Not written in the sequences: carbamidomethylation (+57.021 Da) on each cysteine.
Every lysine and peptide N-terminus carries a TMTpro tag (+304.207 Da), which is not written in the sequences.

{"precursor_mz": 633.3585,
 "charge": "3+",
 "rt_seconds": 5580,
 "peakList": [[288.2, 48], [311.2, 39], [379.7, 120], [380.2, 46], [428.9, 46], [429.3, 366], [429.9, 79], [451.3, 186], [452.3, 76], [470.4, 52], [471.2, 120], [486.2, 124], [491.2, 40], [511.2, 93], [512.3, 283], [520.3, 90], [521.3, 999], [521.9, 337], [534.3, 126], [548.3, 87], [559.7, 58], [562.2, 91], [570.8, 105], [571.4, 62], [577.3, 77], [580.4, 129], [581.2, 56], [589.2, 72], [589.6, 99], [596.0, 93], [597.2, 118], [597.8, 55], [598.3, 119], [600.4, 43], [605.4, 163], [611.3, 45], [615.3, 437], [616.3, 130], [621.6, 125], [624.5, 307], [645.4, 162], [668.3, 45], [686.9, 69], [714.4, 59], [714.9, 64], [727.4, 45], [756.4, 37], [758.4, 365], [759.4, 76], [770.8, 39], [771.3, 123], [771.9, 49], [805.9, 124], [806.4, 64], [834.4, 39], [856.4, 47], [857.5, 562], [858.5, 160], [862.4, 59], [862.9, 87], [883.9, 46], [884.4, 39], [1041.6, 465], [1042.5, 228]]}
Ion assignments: 288.2 y2, 1041.6 y9, 521.3 y9++, 570.8 y10++, 491.2 b2, 758.4 b5, 379.7 b5++, 857.5 b6, 429.3 b6++, 756.4 b12++, 805.9 b13++, 862.9 b14++, 727.4 y6-NH3, 856.4 y7-NH3, 512.3 y9-H2O++, 645.4 y5 or b4, 759.4 b5 13C, 858.5 b6 13C, 1042.5 y9 13C
Rank 1: ADPGLVPAEVEEVLR
Confidence in the match: probable, 90%
Not ruled out: n/a
Chemical formula: C78[13C]7H141N19[15N]2O27 | Theoretical neutral mass: 1897.0481 Da | Share of listed intensity explained: 49% | Backbone bonds with an ion: 6 of 14 | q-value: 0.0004 | Organism: Streptomyces formicae | Observed mass: 1897.054 Da | Residues the ladder does not order: A1-D2, P3-L5, P7-E12

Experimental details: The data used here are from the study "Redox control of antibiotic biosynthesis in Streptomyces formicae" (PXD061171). The material is from Streptomyces formicae. Enzymatic digestion was performed using trypsin. Setup: Orbitrap Eclipse, CID. Fragment tolerance: 0.5 m/z.